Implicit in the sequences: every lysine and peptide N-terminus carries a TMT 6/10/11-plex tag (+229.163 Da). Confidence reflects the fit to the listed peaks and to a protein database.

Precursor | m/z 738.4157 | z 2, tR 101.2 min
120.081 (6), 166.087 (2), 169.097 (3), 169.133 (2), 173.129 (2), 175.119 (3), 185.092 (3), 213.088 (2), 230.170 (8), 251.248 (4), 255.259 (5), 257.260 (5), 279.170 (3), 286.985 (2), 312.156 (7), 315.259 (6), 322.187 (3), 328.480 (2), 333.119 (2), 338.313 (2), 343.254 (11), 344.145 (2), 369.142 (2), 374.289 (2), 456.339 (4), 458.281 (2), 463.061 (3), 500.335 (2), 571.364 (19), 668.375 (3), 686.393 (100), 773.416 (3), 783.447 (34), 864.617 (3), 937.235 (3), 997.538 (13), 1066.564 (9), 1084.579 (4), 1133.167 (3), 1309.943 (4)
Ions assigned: 166.087: y1, 279.170: y2, 343.254: b1, 456.339: b2, 571.364: b3, 686.393: b4, 783.447: b5, 997.538: b7, 1084.579: b8, 668.375: b4-H2O, 1066.564: b8-H2O, 315.259: a1, 185.092: internal-DP-CO, 213.088: internal-DP, 312.156: internal-DPV, 344.145: internal-LDD, 120.081: imm. F, 230.170: tag ion
Candidate sequences: {"LLDDPVDSIIF": "firm, 99%"}
PTMs: only the fixed ones
Formula: C66[13C]4H111N12[15N]O21
Error: +3.1 ppm
Share of listed intensity explained: 79%
Bonds covered: 9 of 10
Protein's organism: Pisum sativum
Precursor neutral mass: 1474.817 Da
Specificity: one end was not made by the enzyme
Order taken from the database: V6-D7

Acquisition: Source species: Lathyrus oleraceus subsp. oleraceus. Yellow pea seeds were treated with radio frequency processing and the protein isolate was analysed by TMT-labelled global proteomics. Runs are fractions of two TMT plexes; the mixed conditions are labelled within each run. Sample details: material: seed protein isolate. Proteins were digested with trypsin. The peptides were measured on Q Exactive.